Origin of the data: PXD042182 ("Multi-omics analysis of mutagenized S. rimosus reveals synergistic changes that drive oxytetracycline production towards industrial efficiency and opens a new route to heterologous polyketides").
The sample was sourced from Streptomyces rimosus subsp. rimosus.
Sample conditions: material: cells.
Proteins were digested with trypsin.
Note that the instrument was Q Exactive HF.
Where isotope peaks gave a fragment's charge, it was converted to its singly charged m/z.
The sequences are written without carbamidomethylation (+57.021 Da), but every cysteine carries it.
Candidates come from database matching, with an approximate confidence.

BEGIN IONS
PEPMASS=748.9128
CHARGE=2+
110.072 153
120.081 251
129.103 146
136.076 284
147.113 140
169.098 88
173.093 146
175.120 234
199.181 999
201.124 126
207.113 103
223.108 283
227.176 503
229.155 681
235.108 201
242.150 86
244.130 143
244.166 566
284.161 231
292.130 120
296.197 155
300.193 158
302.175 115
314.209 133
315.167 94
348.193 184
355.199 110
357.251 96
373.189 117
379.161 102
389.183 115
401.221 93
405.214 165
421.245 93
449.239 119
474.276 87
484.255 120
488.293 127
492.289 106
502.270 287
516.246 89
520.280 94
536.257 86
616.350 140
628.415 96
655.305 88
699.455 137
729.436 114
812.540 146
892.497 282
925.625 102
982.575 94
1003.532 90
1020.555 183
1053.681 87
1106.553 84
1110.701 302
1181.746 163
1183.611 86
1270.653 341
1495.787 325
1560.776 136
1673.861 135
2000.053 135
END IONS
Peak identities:
y_1 +K	147.113
y_2 +P	244.166
y_3 +L	357.251
y_4 +M	488.293
y_5 +Q	616.350
y_6 +L	729.436
y_7 +Y	892.497
y_8 +Q	1020.555
y_9 +Y	1183.611
y_10 +S	1270.653
b_2 +LL	227.176
b_3 +S	314.209
y_1-H2O	129.103
y_8-NH3	1003.532
y_8-NH3++	502.270
b_3-H2O	296.197
a_2	199.181
internal LQM	373.189
internal SYQ	379.161
internal QYL	405.214
internal YLQM	536.257
Imm-Y	136.076
Potential peptides:
#1 LLSYQYLQMLPK, confident
PTMs: none
Share of listed intensity explained: 44%
Bonds covered: 10 of 11
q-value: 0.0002
Protein match: Modulator of FtsH protease HflK (hflK1, A0ABY3Z932)
Order not fixed by the main ion series: none